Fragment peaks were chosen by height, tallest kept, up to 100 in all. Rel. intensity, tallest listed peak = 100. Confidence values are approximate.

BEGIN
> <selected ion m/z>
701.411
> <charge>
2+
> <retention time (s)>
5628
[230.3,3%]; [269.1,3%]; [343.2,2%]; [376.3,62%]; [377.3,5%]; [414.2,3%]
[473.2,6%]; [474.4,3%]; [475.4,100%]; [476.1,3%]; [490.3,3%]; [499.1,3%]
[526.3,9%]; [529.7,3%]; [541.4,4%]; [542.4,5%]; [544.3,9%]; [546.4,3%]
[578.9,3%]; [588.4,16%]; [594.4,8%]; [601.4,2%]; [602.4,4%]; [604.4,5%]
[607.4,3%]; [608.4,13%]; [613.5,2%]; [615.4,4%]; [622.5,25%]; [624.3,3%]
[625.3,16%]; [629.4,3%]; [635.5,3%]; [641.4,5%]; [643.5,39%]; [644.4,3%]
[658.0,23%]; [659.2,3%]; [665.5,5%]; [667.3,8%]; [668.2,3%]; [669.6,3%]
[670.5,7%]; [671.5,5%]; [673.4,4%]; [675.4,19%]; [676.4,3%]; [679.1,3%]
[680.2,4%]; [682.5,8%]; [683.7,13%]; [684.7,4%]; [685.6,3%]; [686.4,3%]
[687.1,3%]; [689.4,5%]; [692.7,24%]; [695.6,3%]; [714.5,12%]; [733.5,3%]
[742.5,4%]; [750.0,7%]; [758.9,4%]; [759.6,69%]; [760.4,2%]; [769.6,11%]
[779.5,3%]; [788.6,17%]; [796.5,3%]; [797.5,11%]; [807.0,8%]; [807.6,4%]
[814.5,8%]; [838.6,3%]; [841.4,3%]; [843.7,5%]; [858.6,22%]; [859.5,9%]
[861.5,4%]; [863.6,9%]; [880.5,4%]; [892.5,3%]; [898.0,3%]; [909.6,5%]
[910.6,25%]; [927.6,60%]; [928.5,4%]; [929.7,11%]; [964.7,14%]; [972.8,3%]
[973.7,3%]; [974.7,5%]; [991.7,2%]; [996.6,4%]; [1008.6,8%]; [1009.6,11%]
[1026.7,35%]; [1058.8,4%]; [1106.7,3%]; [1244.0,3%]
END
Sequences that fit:
1. TLEEAVGNIVK[TMT6plex]: 99%
PTMs: a TMT 6/10/11-plex tag on K11
Theoretical neutral mass: 1400.8078 Da
Explained intensity: 61%
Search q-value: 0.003
Species: Homo sapiens
Precursor neutral mass: 1400.807 Da
Stretches of unproven order: T1-L2, G7-N8
Identified fragments: y1 = 376.3 | y2 = 475.4 | y3 = 588.4 | y5 = 759.6 | y6 = 858.6 | y7 = 929.7 | y9^2 = 594.4 | b4 = 473.2 | b5 = 544.3 | b6 = 643.5 | b8 = 814.5 | b9 = 927.6 | b10 = 1026.7 | b5-H2O = 526.3 | b6-H2O = 625.3 | b7-H2O = 682.5 | b8-H2O = 796.5 | b8-NH3 = 797.5 | b9-H2O = 909.6 | b9-NH3 = 910.6 | b10-H2O = 1008.6 | b10-NH3 = 1009.6 | a6 = 615.4 | prec-H2O^2 = 692.7 | y1 13C = 377.3 | b4 13C = 474.4 | b6 13C = 644.4 | y5 13C = 760.4 | y6 13C = 859.5 | b9 13C = 928.5

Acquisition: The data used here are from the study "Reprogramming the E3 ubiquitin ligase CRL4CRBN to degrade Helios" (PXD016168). Derived from Homo sapiens. Sample details: run type: fraction series; strain: Jurkat; material: cells; health: T-cell acute lymphoblastic leukemia cell line; time: 4 hours; tmt channels: vehicle (DMSO) x3, ALV1 1 µM, ALV2 1 µM; fraction: 21. Digested with trypsin. Which instrument and fragmentation? Orbitrap Fusion Lumos and CID. MS2 resolution: low (0.5 m/z tolerance).